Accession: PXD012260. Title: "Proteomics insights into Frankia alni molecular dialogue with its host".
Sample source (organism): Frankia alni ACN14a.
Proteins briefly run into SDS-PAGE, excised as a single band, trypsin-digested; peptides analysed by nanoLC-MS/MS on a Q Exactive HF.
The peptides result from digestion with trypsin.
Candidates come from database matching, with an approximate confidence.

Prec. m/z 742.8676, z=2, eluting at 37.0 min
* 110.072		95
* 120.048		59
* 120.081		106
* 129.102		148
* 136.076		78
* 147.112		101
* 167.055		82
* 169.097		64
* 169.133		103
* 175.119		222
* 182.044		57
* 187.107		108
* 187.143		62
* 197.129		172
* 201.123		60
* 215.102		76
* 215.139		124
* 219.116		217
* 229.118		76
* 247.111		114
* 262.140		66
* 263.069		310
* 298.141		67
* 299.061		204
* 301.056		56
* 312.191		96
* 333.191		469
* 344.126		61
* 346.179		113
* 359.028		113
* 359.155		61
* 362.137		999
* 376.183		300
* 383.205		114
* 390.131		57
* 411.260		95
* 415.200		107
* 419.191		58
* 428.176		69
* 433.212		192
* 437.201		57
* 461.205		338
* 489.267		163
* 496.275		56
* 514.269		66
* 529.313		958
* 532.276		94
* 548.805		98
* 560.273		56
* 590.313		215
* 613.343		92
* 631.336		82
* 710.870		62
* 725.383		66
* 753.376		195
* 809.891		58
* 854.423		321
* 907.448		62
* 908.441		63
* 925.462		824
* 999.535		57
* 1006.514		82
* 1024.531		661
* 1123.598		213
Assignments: y1 at 147.112, y2 at 262.140, y3 at 376.183, y4 at 489.267, y5 at 590.313, y6 at 753.376, y7 at 854.423, y8 at 925.462, y9 at 1024.531, y10 at 1123.598, b2 at 215.102, b3 at 362.137, b4 at 461.205, b5 at 560.273, y1-H2O at 129.102, y3-NH3 at 359.155, y8-H2O at 907.448, y8-NH3 at 908.441, y9-H2O at 1006.514, b3-CH4SO at 298.141, b3-H2O at 344.126, b5-CH4SO at 496.275, a2 at 187.107, a4 at 433.212, a5 at 532.276, precursor-CH4SO^2 at 710.870, int(TI-CO) at 187.143, int(TI-H2O) at 197.129, int(TI) at 215.139, int(M[Oxidation]V-CO) at 219.116, int(M[Oxidation]V) at 247.111, int(DM[Oxidation]) at 263.069, int(M[Oxidation]VV) at 346.179, int(ATYT) at 437.201, imm Y at 136.076
Candidate sequences:
1. VDM[Oxidation]VVATYTINDK (high)
Mods: oxidation on M3; Molecular formula: C64H105N15O23S; Calculated mass: 1483.7228 Da; Precursor error: -1.5 ppm; Explained intensity: 64%; From protein: Glutamate binding protein of ABC transporter system (FRAAL5714, Q0RDX0); Protein positions: 154-166; Protein's organism: Frankia alni; Stretches of unproven order: V1-D2